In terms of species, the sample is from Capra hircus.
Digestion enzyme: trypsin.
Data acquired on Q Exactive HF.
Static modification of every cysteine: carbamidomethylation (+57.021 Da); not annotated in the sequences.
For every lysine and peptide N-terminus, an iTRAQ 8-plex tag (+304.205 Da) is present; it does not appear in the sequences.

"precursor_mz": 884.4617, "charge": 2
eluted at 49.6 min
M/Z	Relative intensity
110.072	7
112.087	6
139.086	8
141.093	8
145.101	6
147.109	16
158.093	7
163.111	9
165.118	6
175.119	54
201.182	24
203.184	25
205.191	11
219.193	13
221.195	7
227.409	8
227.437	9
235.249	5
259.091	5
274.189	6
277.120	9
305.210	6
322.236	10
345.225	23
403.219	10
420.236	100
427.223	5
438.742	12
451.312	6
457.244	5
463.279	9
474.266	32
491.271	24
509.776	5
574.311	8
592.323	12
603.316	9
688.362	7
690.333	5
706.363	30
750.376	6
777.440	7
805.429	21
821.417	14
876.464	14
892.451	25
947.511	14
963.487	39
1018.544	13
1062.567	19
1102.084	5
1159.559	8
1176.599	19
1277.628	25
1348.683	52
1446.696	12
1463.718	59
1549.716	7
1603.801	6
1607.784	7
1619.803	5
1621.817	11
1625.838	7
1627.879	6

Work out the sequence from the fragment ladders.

The neutral mass of the precursor (m/z 884.4617, 2+) is 1766.909 Da.

y fragments, read from the C-terminus, starting with one water and one proton (19.018):
y1 175.119: +156.101 = R
y2 274.189: +99.070 = V
y3 345.225: +71.036 = A
y4 474.266: +129.041 = E
y5 603.316: +129.050 = E
y6 750.376: +147.060 = F
y7 821.417: +71.041 = A
y8 892.451: +71.034 = A
y9 963.487: +71.036 = A
y10 1062.567: +99.080 = V
y11 1176.599: +114.032 = N
y12 1277.628: +101.029 = T
y13 1348.683: +71.055 = A
Last y ion to whole peptide (MH+): 419.23 = D with the terminal +304.21

From a start of one proton (1.007), the b ions read from the N-terminal end:
b1 420.236: +419.229 = D with the terminal +304.21
b2 491.271: +71.035 = A
b3 592.323: +101.052 = T
b4 706.363: +114.040 = N
b5 805.429: +99.066 = V
b6 876.464: +71.035 = A
b7 947.511: +71.047 = A
b8 1018.544: +71.033 = A

Record: peptide DATNVAAAFEEAVR, matched; mass 1766.911 Da, calculated.

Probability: 0.99
Assigned peaks: 175.119 is y1 | 274.189 is y2 | 345.225 is y3 | 474.266 is y4 | 603.316 is y5 | 750.376 is y6 | 821.417 is y7 | 892.451 is y8 | 963.487 is y9 | 1062.567 is y10 | 1176.599 is y11 | 1277.628 is y12 | 1348.683 is y13 | 420.236 is b1 | 491.271 is b2 | 592.323 is b3 | 706.363 is b4 | 805.429 is b5 | 876.464 is b6 | 947.511 is b7 | 1018.544 is b8 | 158.093 is y1-NH3 | 457.244 is y4-NH3 | 1159.559 is y11-NH3 | 574.311 is b3-H2O | 688.362 is b4-H2O | 463.279 is a2 | 777.440 is a5 | 259.091 is EE internal | 277.120 is FE internal | 112.087 is R-NH3 immonium | 305.210 is intact tag